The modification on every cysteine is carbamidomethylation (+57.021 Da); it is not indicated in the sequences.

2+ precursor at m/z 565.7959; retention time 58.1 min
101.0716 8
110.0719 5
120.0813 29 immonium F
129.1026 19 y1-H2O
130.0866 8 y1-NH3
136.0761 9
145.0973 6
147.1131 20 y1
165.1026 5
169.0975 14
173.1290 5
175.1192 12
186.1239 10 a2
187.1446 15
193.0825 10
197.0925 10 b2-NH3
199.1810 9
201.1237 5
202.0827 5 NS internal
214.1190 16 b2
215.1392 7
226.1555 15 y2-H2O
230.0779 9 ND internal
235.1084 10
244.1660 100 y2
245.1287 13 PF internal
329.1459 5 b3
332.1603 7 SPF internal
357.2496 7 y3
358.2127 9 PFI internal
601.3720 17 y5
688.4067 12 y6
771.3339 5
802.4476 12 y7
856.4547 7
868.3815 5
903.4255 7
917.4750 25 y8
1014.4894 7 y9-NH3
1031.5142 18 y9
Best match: VNDNSPFIPK [99%]
Molecular formula: C51H79N13O16
Monoisotopic mass: 1129.5768 Da
Precursor error: +0.4 ppm
Share of listed intensity explained: 72%
Cleavages seen: 8 of 9
Protein: Desmocollin-2 (DSC2, Q02487)
Residues: 570-579
Neutral mass: 1129.577 Da
Stretches of unproven order: P6-F7

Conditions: In terms of species, the sample is from Homo sapiens. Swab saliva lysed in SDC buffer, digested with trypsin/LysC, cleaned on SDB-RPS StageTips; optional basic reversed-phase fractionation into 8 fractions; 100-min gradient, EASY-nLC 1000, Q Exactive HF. The method of fragmentation was HCD.